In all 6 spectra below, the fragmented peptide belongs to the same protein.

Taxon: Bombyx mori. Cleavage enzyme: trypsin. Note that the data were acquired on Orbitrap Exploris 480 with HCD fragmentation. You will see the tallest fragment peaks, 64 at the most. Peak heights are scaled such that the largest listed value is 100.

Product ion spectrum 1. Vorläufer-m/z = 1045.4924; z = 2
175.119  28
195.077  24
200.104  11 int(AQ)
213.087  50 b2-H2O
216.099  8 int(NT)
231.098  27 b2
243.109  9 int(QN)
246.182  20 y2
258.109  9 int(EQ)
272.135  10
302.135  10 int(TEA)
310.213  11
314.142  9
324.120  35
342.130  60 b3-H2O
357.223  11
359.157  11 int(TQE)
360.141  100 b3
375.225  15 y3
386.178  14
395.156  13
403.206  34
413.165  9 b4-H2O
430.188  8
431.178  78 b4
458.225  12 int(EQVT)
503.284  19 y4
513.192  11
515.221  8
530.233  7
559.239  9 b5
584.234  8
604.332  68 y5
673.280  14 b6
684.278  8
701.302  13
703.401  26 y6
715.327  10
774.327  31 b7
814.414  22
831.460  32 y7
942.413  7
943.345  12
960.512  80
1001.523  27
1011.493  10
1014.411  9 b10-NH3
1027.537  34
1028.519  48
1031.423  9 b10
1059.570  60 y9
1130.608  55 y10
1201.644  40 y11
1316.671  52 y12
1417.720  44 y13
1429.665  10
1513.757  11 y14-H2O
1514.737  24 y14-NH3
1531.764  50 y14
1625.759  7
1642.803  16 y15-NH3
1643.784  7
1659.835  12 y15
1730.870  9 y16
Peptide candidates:
  (ac)-STEAQNTDAAVEQVTQEVK	highly likely, 90%

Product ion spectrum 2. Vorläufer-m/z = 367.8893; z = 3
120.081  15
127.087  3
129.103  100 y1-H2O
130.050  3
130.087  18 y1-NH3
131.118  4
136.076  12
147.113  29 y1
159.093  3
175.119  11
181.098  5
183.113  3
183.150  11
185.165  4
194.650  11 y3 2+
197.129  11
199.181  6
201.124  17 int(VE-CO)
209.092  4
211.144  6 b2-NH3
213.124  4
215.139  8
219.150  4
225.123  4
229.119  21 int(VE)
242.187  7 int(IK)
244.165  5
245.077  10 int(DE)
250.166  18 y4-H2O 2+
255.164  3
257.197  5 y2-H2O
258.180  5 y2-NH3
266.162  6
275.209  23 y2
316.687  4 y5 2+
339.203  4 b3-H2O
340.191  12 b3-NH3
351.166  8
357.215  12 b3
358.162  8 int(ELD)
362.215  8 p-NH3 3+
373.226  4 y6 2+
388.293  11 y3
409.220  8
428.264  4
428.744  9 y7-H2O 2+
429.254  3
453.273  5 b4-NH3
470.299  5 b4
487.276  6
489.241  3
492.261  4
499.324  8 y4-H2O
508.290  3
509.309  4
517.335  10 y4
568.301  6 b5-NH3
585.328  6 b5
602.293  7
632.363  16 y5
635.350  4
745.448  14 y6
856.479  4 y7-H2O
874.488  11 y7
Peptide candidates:
  KVELDEIKK	almost certain, 99%

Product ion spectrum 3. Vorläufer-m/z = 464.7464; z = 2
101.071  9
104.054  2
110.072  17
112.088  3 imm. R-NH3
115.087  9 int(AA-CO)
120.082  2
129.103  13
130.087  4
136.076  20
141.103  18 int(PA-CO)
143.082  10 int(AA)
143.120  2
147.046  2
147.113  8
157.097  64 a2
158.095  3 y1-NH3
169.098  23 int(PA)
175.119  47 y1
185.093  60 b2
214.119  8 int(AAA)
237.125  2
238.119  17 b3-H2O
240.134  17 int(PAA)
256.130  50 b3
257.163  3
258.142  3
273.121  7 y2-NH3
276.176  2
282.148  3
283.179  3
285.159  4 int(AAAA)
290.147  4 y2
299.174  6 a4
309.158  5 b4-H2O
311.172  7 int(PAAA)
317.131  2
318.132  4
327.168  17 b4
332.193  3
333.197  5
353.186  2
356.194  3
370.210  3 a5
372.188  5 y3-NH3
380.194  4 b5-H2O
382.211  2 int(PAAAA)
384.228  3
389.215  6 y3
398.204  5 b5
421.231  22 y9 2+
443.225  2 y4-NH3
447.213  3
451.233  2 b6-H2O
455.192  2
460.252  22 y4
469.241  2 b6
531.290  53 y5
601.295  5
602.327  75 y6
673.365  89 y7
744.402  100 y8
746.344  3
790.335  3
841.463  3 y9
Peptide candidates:
  SPAAAAAVDR	almost certain, 99%

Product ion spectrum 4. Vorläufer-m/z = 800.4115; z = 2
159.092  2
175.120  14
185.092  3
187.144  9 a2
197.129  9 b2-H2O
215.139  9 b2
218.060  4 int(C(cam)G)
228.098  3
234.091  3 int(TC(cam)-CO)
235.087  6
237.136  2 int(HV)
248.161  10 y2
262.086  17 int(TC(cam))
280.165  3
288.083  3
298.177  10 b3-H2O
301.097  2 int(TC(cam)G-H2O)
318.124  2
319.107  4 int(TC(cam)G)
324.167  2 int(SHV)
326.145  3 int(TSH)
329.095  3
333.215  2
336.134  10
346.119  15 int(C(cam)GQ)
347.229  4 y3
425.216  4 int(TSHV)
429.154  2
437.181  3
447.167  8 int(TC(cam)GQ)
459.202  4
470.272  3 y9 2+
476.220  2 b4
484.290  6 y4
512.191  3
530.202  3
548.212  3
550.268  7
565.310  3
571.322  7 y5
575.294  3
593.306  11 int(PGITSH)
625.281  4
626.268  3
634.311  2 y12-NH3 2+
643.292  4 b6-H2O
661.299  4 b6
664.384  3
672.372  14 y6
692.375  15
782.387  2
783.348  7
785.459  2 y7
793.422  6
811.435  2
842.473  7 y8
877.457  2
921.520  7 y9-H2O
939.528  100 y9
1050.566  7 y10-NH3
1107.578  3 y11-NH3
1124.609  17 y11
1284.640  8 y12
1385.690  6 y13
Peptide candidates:
  LTTC(cam)GQPGITSHVTK	almost certain, 99%

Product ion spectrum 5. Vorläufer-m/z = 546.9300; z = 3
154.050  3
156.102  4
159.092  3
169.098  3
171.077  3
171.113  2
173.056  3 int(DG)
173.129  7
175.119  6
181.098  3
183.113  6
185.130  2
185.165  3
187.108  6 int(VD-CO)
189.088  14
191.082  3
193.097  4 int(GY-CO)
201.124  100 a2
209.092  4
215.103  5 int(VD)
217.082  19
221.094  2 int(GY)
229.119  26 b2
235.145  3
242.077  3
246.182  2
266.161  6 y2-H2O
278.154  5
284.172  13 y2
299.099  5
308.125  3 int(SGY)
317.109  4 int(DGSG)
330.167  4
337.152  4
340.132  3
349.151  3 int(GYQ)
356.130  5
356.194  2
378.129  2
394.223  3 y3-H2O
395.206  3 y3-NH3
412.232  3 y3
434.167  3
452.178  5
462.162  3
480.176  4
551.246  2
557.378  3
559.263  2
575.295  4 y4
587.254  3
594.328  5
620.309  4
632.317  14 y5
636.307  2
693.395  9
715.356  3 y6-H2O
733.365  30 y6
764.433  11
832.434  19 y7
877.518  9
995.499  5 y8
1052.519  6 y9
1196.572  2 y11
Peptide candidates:
  DLVDGSGYVTGYQHK	almost certain, 99%

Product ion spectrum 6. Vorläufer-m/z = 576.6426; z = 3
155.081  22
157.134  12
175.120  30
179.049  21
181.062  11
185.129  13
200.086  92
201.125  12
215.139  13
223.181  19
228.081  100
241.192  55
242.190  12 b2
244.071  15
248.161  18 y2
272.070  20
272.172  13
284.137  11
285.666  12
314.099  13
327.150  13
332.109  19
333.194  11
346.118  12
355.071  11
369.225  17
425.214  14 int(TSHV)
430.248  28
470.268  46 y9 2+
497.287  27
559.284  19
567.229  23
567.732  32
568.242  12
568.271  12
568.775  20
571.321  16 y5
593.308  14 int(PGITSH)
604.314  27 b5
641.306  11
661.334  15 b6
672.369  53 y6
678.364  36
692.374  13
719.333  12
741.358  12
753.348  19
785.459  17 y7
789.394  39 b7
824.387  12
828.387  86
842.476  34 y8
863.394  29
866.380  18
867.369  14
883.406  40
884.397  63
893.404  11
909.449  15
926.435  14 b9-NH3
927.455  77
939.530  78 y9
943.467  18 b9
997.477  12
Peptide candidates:
  KLTTC(cam)GQPGITSHVTK	almost certain, 99%
Probable co-eluting peptide: QC(cam)GSDSSPWK (2+), giving 333.19 = y2, 346.12 = b3, 430.25 = y3, 719.33 = y6, 863.39 = y8

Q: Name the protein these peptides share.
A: Tubulin polymerization-promoting protein homolog (101741645, A0A8R1WNF3).

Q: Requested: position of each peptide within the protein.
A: STEAQNTDAAVEQVTQEVK (2-20), KVELDEIKK (121-129), KLTTCGQPGITSHVTK (130-145), LTTCGQPGITSHVTK (131-145), SPAAAAAVDR (146-155), DLVDGSGYVTGYQHK (184-198).

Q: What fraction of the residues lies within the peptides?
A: They cover 69 of 205 residues (34%).